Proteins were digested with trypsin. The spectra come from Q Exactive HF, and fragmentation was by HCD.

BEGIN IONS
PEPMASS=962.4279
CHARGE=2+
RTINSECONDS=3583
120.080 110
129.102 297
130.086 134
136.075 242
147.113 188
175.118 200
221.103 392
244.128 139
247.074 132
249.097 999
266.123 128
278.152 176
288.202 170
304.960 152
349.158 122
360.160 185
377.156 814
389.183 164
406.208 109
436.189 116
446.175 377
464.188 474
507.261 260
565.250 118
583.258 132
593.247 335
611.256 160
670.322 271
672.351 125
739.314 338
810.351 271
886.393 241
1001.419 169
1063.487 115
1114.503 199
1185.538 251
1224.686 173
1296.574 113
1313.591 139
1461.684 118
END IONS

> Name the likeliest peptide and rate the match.
[Gln->pyro-Glu]-QHQSFQALDSEYTQMK
How sure: 0.99
Could also be: -

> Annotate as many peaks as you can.
y1 = 147.113, y2 = 278.152, y3 = 406.208, y4 = 507.261, y5 = 670.322, y7 = 886.393, y8 = 1001.419, y9 = 1114.503, y10 = 1185.538, y11 = 1313.591, b2 = 249.097, b3 = 377.156, b4 = 464.188, b5 = 611.256, b6 = 739.314, b7 = 810.351, y1-H2O = 129.102, y1-NH3 = 130.086, y3-NH3 = 389.183, y11-NH3 = 1296.574, b4-H2O = 446.175, b5-H2O = 593.247, a2 = 221.103, a3 = 349.158, a5 = 583.258, int. HQ = 266.123, imm. F = 120.080, imm. Y = 136.075

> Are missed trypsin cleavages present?
Missed cleavages: none.

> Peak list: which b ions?
b2, b3, b4, b5, b6 and b7.

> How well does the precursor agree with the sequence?
The error is -2.9 ppm, given a calculated m/z of 962.4307.